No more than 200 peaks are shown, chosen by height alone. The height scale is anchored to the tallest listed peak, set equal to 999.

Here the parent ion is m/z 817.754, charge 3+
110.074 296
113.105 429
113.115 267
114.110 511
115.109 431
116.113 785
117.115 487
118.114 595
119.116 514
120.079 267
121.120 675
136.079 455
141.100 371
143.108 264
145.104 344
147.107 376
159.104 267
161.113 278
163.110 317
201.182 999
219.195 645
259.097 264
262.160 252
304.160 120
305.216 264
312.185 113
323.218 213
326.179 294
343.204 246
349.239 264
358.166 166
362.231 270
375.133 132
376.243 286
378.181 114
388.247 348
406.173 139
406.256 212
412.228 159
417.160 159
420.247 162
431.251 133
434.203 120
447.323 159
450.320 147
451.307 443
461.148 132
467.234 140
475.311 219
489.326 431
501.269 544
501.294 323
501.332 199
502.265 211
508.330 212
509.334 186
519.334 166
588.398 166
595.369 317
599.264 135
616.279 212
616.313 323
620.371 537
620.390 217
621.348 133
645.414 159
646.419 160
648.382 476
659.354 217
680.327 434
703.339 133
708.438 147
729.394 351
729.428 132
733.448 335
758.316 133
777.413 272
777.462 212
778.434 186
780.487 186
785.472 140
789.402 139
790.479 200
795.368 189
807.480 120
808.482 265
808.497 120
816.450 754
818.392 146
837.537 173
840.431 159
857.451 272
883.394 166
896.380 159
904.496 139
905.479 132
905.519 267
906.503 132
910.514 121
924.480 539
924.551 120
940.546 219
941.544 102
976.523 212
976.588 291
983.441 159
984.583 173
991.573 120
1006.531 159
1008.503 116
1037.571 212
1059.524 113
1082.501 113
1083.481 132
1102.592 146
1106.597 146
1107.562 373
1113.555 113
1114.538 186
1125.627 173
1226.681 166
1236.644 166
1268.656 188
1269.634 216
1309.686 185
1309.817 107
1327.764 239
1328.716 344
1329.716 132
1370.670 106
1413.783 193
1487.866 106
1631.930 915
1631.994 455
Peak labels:
343.204	y(3)
501.269	y(5)
616.313	y(6)
729.394	y(7)
857.451	y(8)
376.243	b(1)
489.326	b(2)
620.371	b(3)
733.448	b(4)
790.479	b(5)
905.519	b(6)
976.523	b(7)
1107.562	b(8)
1236.644	b(9)
326.179	y(3)-NH3
840.431	y(8)-NH3
113.105	reporter
113.115	reporter
114.110	reporter
115.109	reporter
116.113	reporter
117.115	reporter
118.114	reporter
119.116	reporter
121.120	reporter
ID: (itraq8)-AIMIGDAMETGTVQIN(deam)SAPAR (very likely)
Modifications: an iTRAQ 8-plex tag on the N-terminus and deamidation on N16
Theoretical neutral mass: 2450.2452 Da
Cleavages seen: 14 of 20
Organism: Arachis hypogaea
Order taken from the database: T10-V13, S17-A18, P19-R21

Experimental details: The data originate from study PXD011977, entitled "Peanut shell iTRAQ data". Sample: Arachis hypogaea. The sample: run type: fraction series; material: shell; extract: high-pH reversed-phase peptide fraction; itraq channels: mixed treatment conditions. The peptides come from proteins digested with trypsin. Tandem mass spectra were obtained on TripleTOF 5600.